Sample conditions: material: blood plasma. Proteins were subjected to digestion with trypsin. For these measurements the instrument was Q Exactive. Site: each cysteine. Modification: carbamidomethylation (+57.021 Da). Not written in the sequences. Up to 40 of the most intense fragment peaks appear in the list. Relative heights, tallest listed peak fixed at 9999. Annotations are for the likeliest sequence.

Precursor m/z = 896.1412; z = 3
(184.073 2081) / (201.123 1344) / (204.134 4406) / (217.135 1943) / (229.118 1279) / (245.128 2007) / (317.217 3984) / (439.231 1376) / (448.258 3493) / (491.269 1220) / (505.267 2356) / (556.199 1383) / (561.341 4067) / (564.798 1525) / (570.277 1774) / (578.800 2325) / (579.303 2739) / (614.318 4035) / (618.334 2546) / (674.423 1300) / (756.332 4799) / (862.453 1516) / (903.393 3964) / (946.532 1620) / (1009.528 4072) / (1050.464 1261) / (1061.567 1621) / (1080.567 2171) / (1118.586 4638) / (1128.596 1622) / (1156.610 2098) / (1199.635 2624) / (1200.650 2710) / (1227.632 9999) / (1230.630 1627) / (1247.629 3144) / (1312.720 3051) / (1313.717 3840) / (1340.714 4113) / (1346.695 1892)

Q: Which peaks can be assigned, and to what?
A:
mz,ion
204.134,y2 +GK
317.217,y3 +L
448.258,y4 +M
561.341,y5 +L
674.423,y6 +I
946.532,y9 +SNA
1061.567,y10 +N[+0.9840]
1118.586,y11 +G
1247.629,y12 +E
1346.695,y13 +V
618.334,b5
862.453,b7 +PF
1009.528,b8 +F
505.267,b8^2+
578.800,b9^2+ +F
1227.632,b10 +A
614.318,b10^2+
1340.714,b11 +I
1199.635,a10
1312.720,a11
201.123,int(TV)
217.135,int(PF-CO)
229.118,int(VE)
245.128,int(PF)
579.303,b9^2+ 13C
1313.717,a11 13C

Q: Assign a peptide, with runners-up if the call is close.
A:
1. FTVNRPFFFAIVEGN[+0.9840]SNAILMLGK (90%)
2. FTVNRPFFFAIVEGNSN[+0.9840]AILMLGK (5%)
These differ only in where the modification sits.

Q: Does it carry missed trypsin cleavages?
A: It has none.